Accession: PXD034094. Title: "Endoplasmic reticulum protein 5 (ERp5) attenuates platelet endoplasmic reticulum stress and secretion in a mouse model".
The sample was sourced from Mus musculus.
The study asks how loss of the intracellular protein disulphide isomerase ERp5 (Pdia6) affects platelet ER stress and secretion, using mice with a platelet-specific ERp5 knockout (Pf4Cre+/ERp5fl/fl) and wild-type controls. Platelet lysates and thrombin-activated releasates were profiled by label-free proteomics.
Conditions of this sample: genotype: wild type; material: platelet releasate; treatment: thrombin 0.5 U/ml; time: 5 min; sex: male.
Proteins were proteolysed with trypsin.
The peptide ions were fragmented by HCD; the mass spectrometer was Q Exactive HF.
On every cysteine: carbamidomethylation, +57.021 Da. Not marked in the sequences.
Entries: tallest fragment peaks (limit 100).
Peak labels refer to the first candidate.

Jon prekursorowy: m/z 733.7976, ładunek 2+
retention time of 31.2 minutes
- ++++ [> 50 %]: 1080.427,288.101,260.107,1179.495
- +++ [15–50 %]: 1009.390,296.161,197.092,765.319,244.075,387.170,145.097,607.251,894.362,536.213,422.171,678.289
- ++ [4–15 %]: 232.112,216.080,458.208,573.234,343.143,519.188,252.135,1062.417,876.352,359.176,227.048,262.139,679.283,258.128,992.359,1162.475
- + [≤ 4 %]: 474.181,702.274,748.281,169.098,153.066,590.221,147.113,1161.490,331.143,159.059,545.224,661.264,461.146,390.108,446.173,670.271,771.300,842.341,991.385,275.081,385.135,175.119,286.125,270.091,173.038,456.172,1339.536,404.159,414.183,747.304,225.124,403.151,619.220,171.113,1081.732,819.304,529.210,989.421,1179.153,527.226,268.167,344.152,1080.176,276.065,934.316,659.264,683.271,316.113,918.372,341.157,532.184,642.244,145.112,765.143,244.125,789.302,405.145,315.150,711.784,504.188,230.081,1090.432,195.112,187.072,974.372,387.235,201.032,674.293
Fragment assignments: 147.113 = y1; 171.113 = internal-VA; 187.072 = internal-AD; 260.107 = a2; 262.139 = y2; 270.091 = b2-H2O; 275.081 = internal-NC; 276.065 = internal-CD; 288.101 = b2; 316.113 = internal-ADE; 331.143 = internal-CVA; 359.176 = a3; 387.170 = b3; 390.108 = internal-NCD; 404.159 = y3-H2O; 405.145 = y3-NH3; 422.171 = y3; 446.173 = internal-CVAD; 458.208 = b4; 461.146 = internal-ANCD; 519.188 = y4-NH3; 536.213 = y4; 573.234 = b5; 590.221 = y5-NH3; 607.251 = y5; 661.264 = y6-NH3; 670.271 = y12++; 678.289 = y6; 702.274 = b6; 747.304 = y7-H2O; 765.319 = y7; 771.300 = b7-H2O; 789.302 = b7; 842.341 = b8-H2O; 876.352 = y8-H2O; 894.362 = y8; 991.385 = y9-H2O; 992.359 = y9-NH3; 1009.390 = y9; 1062.417 = y10-H2O; 1080.427 = y10; 1161.490 = y11-H2O; 1162.475 = y11-NH3; 1179.495 = y11; 1339.536 = y12
Top candidate: (+26)-TCVADESAANCDK
How sure: highly likely, 85%
Runners-up: other (less likely, 15%)
Modifications: an acetaldehyde adduct on the N-terminus
Monoisotopic mass: 1465.5813 Da
Precursor mass error: -0.5 ppm
Matched intensity: 71%
Cleavages seen: 12 of 12
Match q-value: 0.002
Protein match: Albumin (Alb, P07724)
Species: Mus musculus
Order not shown by the fragments: none